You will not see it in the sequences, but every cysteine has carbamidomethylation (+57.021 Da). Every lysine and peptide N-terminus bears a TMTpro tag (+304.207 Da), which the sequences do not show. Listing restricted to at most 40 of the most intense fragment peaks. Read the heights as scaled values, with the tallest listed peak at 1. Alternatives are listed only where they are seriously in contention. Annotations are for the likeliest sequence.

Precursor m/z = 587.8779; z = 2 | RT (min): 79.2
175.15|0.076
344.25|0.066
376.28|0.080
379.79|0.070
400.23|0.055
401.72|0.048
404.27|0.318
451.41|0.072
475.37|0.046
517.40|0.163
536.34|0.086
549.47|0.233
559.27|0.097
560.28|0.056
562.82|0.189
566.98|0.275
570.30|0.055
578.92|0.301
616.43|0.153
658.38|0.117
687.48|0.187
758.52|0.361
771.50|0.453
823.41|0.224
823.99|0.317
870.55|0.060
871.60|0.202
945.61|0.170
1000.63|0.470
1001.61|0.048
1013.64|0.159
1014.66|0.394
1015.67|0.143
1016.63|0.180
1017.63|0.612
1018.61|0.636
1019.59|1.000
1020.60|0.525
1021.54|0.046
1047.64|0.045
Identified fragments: 175.15 = y1, 376.28 = a1, 400.23 = y3-NH3, 404.27 = b1, 517.40 = b2, 559.27 = y5, 578.92 = parent-H2O 2+, 616.43 = b3, 658.38 = y6, 687.48 = b4, 758.52 = b5, 771.50 = y7, 871.60 = b6, 1000.63 = b7, 1001.61 = b7 isotope
Top candidate: VLVAALER, 99%
Molecular formula: C47[13C]7H96N12[15N]2O14; Precursor mass error: +0.6 ppm; Intensity explained: 35%; From protein: Uroporphyrin-III c-methyltransferase (KY5_0929c, A0A291Q375); Species: Streptomyces formicae; Measured neutral mass: 1173.741 Da; Order not shown by the fragments: none

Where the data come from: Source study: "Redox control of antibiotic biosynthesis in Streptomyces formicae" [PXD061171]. organism=Streptomyces formicae. Conditions of this sample: material: whole-cell biomass; medium: SFM agar; time: 5 days growth. Protease used: trypsin. Spectra were recorded on Orbitrap Eclipse using CID fragmentation. Low-resolution MS/MS; allow 0.5 m/z on fragment masses.